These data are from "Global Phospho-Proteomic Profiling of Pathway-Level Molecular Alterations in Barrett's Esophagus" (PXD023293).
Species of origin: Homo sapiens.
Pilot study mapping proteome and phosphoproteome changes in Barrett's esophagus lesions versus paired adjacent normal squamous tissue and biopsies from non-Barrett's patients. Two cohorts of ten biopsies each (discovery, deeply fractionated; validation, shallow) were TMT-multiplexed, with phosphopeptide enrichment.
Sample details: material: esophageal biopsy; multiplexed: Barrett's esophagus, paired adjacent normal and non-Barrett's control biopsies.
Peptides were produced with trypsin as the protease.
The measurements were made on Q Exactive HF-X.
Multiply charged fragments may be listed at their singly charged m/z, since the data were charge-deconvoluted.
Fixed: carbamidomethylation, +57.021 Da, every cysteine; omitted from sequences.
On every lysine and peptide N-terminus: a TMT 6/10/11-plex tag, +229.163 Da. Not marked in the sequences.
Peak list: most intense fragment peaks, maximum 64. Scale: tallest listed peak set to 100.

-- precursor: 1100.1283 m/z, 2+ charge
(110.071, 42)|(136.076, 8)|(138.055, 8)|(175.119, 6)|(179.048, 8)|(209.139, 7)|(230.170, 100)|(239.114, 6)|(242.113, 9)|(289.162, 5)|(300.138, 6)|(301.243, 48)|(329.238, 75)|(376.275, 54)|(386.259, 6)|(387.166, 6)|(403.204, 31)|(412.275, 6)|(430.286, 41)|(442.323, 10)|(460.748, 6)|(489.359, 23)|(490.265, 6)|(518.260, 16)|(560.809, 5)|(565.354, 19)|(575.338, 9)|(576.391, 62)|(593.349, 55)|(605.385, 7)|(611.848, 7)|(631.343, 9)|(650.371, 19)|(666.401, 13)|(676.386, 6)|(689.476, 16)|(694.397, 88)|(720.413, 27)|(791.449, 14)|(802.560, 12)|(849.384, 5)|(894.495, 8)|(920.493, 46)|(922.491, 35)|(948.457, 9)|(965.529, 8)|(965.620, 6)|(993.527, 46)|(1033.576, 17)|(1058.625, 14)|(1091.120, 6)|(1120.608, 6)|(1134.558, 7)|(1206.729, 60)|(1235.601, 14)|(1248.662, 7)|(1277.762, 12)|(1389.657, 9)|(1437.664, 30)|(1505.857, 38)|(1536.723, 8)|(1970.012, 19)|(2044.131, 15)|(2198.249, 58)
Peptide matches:
- VTYTPMAPGSYLISIK | 0.99
Calculated mass: 2198.2427 Da | Share of listed intensity explained: 66% | Cleavages seen: 13 of 15 | From protein: Filamin-A (FLNA, P21333) | Position in protein: 2485-2500 | Species: Homo sapiens | Residues whose order the peaks leave open: P8-S10
Peak annotations: {"376.275": "y1", "489.359": "y2", "576.391": "y3", "689.476": "y4", "802.560": "y5", "965.620": "y6", "1206.729": "y9", "1277.762": "y10", "1505.857": "y12", "329.238": "b1", "430.286": "b2", "593.349": "b3", "694.397": "b4", "791.449": "b5", "922.491": "b6", "993.527": "b7", "412.275": "b2-H2O", "575.338": "b3-H2O", "676.386": "b4-H2O", "301.243": "a1", "565.354": "a3", "666.401": "a4", "894.495": "a6", "965.529": "a7", "1091.120": "parent-H2O++", "242.113": "int PGS", "300.138": "int PMA", "518.260": "int PGSYL", "631.343": "int PGSYLI", "136.076": "imm(Y)", "230.170": "tag ion"}